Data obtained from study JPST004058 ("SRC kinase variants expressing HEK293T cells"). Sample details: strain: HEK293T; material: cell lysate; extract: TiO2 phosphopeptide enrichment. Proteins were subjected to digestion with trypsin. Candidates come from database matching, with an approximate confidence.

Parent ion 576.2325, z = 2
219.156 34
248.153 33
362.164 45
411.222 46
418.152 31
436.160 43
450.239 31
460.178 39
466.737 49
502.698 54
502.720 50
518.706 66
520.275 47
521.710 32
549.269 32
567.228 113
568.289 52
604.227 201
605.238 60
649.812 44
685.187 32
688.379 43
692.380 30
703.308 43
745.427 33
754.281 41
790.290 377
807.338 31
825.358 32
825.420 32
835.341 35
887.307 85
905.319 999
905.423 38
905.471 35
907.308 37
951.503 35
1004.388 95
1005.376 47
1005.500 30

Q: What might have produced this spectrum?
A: FVDGEWY(ph)R
Conf.: high

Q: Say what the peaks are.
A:
* 362.164 = b3
* 418.152 = y2
* 502.698 = y7++
* 567.228 = precursor-H2O++
* 604.227 = y3
* 790.290 = y5
* 887.307 = y6-H2O
* 905.319 = y6
* 1004.388 = y7

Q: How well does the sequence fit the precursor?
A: Calculation gives m/z 576.2315, hence an error of +1.7 ppm.

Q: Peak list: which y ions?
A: y2, y3, y5, y6 and y7.

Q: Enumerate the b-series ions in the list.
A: b3.